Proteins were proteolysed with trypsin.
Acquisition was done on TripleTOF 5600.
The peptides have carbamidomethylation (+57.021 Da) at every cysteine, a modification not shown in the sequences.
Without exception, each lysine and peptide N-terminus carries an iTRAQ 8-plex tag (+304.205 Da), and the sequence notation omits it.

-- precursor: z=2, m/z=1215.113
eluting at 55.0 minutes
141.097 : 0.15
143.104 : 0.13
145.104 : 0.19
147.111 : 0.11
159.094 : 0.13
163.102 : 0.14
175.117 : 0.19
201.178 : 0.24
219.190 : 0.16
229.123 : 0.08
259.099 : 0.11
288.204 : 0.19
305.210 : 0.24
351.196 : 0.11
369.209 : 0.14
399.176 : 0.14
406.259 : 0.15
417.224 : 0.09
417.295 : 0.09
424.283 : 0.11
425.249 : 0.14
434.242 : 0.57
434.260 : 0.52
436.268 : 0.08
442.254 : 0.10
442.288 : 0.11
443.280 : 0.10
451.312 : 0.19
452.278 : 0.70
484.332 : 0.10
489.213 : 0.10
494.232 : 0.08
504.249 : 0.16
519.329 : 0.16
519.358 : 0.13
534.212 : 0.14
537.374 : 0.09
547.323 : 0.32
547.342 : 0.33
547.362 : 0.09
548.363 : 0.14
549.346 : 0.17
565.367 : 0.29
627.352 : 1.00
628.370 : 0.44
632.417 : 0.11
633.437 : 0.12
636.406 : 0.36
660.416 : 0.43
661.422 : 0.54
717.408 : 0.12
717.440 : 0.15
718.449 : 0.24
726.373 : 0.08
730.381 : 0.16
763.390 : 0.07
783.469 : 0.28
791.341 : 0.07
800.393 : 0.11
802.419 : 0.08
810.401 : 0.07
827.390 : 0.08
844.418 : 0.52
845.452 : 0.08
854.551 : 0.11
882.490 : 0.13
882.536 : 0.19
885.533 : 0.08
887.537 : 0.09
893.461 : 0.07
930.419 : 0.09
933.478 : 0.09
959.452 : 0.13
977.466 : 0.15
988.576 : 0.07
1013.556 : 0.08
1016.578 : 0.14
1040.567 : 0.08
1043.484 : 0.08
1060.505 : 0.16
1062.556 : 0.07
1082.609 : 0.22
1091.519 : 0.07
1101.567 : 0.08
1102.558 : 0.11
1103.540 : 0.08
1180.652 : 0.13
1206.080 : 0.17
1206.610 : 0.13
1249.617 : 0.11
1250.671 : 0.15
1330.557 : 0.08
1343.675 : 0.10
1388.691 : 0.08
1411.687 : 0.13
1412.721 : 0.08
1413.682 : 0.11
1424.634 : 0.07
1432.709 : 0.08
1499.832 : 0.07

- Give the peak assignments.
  {"175.117": "y1 +R", "288.204": "y2 +L", "730.381": "y6", "844.418": "y7 +N", "959.452": "y8 +D", "1060.505": "y9 +T", "452.278": "b1 +F", "565.367": "b2 +I", "636.406": "b3 +A", "783.469": "b4 +F", "882.536": "b5 +V", "827.390": "y7-NH3", "1043.484": "y9-NH3", "547.362": "b2-H2O", "424.283": "a1", "537.374": "a2", "854.551": "a5", "1206.610": "p-NH3^2"}

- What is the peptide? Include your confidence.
  FIAFVSAEAETDNPESELR (prob. 0.99)

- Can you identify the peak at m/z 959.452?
  m/z 959.452 is assigned as y8, that is, the last 8 residues (DNPESELR), charge 1+.